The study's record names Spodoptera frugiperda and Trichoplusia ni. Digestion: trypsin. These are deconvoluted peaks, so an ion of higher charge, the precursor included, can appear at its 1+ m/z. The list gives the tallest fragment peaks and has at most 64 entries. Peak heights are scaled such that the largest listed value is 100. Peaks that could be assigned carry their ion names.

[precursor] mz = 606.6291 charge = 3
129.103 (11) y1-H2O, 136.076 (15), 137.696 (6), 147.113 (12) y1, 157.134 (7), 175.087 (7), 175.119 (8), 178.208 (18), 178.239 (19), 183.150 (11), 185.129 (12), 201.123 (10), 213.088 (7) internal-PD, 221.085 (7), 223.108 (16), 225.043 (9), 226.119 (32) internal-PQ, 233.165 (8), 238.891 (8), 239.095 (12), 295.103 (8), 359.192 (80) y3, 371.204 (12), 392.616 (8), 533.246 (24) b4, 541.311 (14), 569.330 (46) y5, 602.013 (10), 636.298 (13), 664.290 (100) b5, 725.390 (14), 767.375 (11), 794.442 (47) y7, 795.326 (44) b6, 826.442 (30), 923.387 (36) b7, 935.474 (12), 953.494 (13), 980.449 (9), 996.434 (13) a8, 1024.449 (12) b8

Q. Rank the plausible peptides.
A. RFDNMMQTPQPIPDK [99%]

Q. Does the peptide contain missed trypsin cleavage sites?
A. n = 1; after R1.